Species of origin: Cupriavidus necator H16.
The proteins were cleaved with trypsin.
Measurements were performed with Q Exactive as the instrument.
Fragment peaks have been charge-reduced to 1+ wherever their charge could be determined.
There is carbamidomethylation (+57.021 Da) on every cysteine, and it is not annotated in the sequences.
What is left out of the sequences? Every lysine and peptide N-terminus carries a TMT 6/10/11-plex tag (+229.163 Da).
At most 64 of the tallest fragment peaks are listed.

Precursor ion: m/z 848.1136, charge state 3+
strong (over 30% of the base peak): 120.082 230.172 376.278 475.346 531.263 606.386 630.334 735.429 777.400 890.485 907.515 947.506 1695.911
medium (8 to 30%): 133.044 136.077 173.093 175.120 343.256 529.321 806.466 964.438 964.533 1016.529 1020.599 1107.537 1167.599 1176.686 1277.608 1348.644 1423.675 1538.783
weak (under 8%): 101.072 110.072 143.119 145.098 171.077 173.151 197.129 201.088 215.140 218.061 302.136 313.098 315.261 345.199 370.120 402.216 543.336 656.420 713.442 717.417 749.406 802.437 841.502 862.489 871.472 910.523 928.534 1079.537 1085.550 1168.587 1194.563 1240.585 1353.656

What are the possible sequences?
* DADVFLGCSTAGVLTAEMVK (prob. 99%)

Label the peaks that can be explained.
376.278 y1+, 475.346 y2+, 606.386 y3+, 735.429 y4+, 806.466 y5+, 907.515 y6+, 1020.599 y7+, 1176.686 y9+, 345.199 b1+, 531.263 b3+, 630.334 b4+, 777.400 b5+, 890.485 b6+, 947.506 b7+, 1107.537 b8+, 1194.563 b9+, 1423.675 b12+, 717.417 y4-H2O+, 1277.608 b10-H2O+, 1348.644 b11-H2O+, 749.406 a5+, 862.489 a6+, 1079.537 a8+, 145.098 int. TA-CO, 173.093 int. TA, 197.129 int. LT-H2O, 201.088 int. AE, 215.140 int. LT, 218.061 int. GC, 302.136 int. TAE, 120.082 imm F, 133.044 imm C(cam), 230.172 tag ion

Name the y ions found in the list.
y1, y2, y3, y4, y5, y6, y7 and y9.

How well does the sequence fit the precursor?
Theoretical m/z 848.1148; mass error -1.4 ppm.

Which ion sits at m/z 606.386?
What appears at m/z 606.386 is y3+, namely the last 3 residues (MVK), charge 1+.

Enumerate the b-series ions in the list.
b1, b3, b4, b5, b6, b7, b8, b9 and b12.